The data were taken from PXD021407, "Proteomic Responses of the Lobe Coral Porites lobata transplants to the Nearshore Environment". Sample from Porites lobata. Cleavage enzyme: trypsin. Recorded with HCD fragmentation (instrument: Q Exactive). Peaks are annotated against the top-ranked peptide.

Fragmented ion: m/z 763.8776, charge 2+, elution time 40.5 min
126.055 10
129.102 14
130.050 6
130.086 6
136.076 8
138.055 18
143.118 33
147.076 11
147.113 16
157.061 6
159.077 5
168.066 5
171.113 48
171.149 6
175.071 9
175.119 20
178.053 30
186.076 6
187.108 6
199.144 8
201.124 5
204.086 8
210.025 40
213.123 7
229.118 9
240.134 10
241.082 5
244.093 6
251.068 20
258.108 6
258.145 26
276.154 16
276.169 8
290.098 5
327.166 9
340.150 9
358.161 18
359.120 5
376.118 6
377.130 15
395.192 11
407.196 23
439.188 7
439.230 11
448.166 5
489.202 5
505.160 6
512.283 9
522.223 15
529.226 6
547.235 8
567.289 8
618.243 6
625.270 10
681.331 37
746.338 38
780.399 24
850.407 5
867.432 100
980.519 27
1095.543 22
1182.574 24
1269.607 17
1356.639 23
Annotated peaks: 136.076 -> imm(Y) | 143.118 -> a2 | 147.076 -> int(SS-CO) | 157.061 -> int(SS-H2O) | 159.077 -> int(AS) | 171.113 -> b2 | 175.071 -> int(SS) | 175.119 -> y1 | 187.108 -> int(SV) | 201.124 -> int(IS) | 229.118 -> int(DI) | 240.134 -> b3-H2O | 258.145 -> b3 | 276.169 -> y2 | 290.098 -> int(SSD) | 327.166 -> b4-H2O | 377.130 -> int(SSSD) | 439.230 -> y3 | 529.226 -> b6-H2O | 547.235 -> b6 | 567.289 -> y4 | 681.331 -> y5 | 780.399 -> y6 | 850.407 -> y7-NH3 | 867.432 -> y7 | 980.519 -> y8 | 1095.543 -> y9 | 1182.574 -> y10 | 1269.607 -> y11 | 1356.639 -> y12
Leading candidate: VASSSDISVNQYTR
How sure: 0.99
Modified residues: none
Calculated mass: 1525.7372 Da
Explained intensity: 57%
Bond coverage: 12 of 13
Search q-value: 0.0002
Measured neutral mass: 1525.741 Da